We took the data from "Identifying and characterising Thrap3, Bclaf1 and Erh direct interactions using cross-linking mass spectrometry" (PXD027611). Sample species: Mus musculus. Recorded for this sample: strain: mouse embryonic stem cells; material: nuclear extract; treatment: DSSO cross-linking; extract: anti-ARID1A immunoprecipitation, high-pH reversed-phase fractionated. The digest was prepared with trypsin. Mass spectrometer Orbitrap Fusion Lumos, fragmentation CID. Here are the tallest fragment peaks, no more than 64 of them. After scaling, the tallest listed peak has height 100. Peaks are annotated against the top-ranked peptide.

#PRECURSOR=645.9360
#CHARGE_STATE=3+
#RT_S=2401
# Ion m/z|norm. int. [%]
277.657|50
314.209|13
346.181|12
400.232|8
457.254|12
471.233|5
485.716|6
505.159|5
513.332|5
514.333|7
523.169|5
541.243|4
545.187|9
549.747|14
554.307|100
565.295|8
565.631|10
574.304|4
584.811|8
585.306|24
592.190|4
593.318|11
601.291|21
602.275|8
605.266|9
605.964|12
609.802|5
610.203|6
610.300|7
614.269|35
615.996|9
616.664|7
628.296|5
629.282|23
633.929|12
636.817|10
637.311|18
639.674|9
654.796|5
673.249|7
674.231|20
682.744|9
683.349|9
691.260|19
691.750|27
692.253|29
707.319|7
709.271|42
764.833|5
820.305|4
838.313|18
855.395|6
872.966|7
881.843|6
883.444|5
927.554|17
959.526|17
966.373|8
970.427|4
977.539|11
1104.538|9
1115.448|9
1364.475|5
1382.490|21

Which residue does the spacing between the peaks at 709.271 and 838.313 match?
Gap of 129.042 observed, consistent with residue mass 129.043 for glutamate (E).

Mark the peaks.
400.232 [y3+]; 457.254 [y4+]; 554.307 [y5+]; 277.657 [y5++]; 683.349 [y6+]; 855.395 [y8+]; 970.427 [y9+]; 485.716 [y9++]; 549.747 [y10++]; 614.269 [y11++]; 707.319 [y13++]; 764.833 [y14++]; 523.169 [b4+]; 610.203 [b5+]; 709.271 [b6+]; 838.313 [b7+]; 966.373 [b8+]; 1382.490 [b12+]; 605.266 [y11-H2O++]; 654.796 [y12-H2O++]; 505.159 [b4-H2O+]; 592.190 [b5-H2O+]; 691.260 [b6-H2O+]; 820.305 [b7-H2O+]; 1364.475 [b12-H2O+]

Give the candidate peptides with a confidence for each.
EDYDSVEQDGDEPGPQR
Reliability: 0.99
Alternative assignments: -

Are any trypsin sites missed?
No, none.